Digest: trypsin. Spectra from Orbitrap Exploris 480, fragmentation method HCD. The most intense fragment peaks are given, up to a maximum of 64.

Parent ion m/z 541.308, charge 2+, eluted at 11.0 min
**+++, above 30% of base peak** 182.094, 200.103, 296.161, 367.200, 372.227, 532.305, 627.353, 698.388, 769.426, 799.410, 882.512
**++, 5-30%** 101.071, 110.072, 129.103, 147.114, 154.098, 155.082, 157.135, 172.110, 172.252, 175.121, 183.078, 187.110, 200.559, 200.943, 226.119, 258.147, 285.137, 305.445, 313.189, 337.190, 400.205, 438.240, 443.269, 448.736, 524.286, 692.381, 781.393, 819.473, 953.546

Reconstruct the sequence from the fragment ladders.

Taking the precursor at m/z 541.308 with its charge of 2+, we get a neutral mass of 1080.601 Da.

y ions, from the C-terminus, starting at water plus a proton (19.018):
y1 147.114: +128.096 = K
y3 372.227: +225.113 = a gap, perhaps P + Q
y4 443.269: +71.042 = A
y6 627.353: +184.084 = a gap, perhaps P + S
y7 698.388: +71.035 = A
y8 769.426: +71.038 = A
y9 882.512: +113.086 = L/I
y10 953.546: +71.034 = A
The last y ion falls 128.06 short of MH+, which corresponds to Q

Reading from the N-terminal end, the b series starts at a proton (1.007):
b2 200.103: +199.096 = a gap, perhaps A + Q
b3 313.189: +113.086 = L/I

So far the sequence reads QALAA{184.084}A{225.113}K, with masses in place of the unread parts. L = Leu or Ile.

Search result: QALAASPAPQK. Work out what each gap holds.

SP accounts for the 184.084 gap (calc. 184.085).
PQ accounts for the 225.113 gap (calc. 225.111).
Whole peptide: calculated 1080.593 Da, measured 1080.601.

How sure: 99%
Fragment matches:
| m/z | ion |
|---|---|
| 372.227 | y3 |
| 769.426 | y8 |
| 532.305 | precursor-18^2 |
| 698.388 | y7 |
| 627.353 | y6 |
| 882.512 | y9 |
| 296.161 | b3-17 |
| 200.103 | b2 |
| 367.200 | b4-17 |
| 182.094 | b2-18 |
| 129.103 | y1-18 |
| 313.189 | b3 |
| 172.110 | a2 |
| 226.119 | PQ internal |
| 692.381 | b8-18 |
| 524.286 | b6-18 |
| 147.114 | y1 |
| 258.147 | y2-17 |
| 443.269 | y4 |
| 953.546 | y10 |
| 438.240 | b5-17 |
| 101.071 | a1 |
| 183.078 | b2-17 |